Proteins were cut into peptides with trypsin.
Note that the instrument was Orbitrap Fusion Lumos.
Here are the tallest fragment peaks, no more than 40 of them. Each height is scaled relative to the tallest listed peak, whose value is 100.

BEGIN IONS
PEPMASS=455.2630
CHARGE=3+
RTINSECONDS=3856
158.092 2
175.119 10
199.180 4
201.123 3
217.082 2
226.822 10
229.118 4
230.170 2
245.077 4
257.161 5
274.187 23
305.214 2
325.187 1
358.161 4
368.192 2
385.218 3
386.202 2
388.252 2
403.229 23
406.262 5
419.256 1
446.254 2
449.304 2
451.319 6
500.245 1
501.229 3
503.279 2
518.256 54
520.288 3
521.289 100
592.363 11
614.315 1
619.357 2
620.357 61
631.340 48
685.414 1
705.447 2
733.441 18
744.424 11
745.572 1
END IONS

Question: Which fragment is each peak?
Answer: 158.092 is y1-NH3, 175.119 is y1, 201.123 is internal ID-CO, 217.082 is internal DE-CO, 229.118 is internal ID, 245.077 is internal DE, 257.161 is y2-NH3, 274.187 is y2, 305.214 is intact tag, 358.161 is internal IDE, 385.218 is y3-H2O, 386.202 is y3-NH3, 403.229 is y3, 406.262 is b1, 500.245 is y4-H2O, 501.229 is y4-NH3, 503.279 is b2-H2O, 518.256 is y4, 521.289 is b2, 592.363 is a3, 614.315 is y5-NH3, 620.357 is b3, 631.340 is y5, 705.447 is a4, 733.441 is b4, 744.424 is y6

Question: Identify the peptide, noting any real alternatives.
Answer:
1. (tmtpro)-TDVLIDEVR, probability 0.99

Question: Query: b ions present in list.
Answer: b1, b2, b3 and b4.

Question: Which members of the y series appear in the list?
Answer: y1, y2, y3, y4, y5 and y6.

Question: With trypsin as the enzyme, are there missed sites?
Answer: Zero missed sites.